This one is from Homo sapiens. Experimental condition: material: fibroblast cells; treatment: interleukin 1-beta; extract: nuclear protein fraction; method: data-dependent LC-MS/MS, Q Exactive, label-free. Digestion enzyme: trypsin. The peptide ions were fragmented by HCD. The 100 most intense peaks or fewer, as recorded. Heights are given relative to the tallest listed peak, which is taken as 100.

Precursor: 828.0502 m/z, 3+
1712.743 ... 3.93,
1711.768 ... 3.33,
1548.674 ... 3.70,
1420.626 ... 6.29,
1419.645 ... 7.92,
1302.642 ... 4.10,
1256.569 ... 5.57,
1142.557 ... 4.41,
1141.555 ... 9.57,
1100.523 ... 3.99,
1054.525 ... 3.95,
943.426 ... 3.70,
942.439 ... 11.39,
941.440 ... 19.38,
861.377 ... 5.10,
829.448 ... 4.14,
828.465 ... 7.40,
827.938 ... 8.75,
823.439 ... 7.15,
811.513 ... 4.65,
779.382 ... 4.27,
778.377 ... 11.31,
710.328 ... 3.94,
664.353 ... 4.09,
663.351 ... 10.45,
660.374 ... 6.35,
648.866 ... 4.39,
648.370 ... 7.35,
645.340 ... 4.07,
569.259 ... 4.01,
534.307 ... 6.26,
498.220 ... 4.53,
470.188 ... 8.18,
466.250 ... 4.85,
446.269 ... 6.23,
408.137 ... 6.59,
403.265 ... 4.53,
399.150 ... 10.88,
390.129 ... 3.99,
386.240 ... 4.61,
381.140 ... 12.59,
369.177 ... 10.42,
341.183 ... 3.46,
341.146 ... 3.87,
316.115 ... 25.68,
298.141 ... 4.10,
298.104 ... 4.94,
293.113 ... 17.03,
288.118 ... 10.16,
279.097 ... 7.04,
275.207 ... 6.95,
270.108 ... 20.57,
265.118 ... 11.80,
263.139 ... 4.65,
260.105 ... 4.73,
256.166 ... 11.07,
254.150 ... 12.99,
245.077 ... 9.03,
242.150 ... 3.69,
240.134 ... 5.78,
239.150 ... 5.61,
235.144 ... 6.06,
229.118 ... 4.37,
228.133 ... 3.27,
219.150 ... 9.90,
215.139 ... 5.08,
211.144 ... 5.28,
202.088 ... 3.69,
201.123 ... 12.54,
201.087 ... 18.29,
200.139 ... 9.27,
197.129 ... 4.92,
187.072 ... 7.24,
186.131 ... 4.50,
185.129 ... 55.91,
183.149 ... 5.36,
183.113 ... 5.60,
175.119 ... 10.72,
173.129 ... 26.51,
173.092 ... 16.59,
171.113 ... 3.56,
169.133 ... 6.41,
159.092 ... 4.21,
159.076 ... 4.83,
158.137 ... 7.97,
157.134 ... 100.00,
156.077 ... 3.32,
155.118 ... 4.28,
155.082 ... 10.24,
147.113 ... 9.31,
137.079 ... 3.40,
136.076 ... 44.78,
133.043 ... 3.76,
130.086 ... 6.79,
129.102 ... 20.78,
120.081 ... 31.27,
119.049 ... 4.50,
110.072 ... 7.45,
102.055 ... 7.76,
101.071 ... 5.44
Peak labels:
- 101.071: immonium Q
- 102.055: immonium E
- 129.102: y1-H2O
- 130.086: y1-NH3
- 136.076: immonium Y
- 137.079: immonium Y isotope
- 147.113: y1
- 157.134: a2
- 158.137: a2 isotope
- 185.129: b2
- 186.131: b2 isotope
- 256.166: b3
- 270.108: internal-DAT-H2O
- 275.207: y2
- 288.118: internal-DAT
- 298.104: internal-AED-H2O
- 316.115: internal-AED
- 386.240: y3-NH3
- 390.129: internal-EYD-H2O
- 403.265: y3
- 408.137: internal-EYD
- 534.307: y4
- 645.340: y5-H2O
- 663.351: y5
- 664.353: y5 isotope
- 710.328: y11^2+
- 778.377: y6
- 779.382: y6 isotope
- 941.440: y7
- 942.439: y7 isotope
- 1054.525: y8
- 1141.555: y9
- 1142.557: y9 isotope
- 1419.645: y11
- 1711.768: y13
Shortlist:
1. ALAEDATVYEYDSIYDEMQKK - 0.99
Modifications: none
Calculated mass: 2481.1257 Da
Matched intensity: 49%
Taxon: Homo sapiens
Residues the ladder does not order: A1-L2, E4-V8, Y9-E10, Y11-D12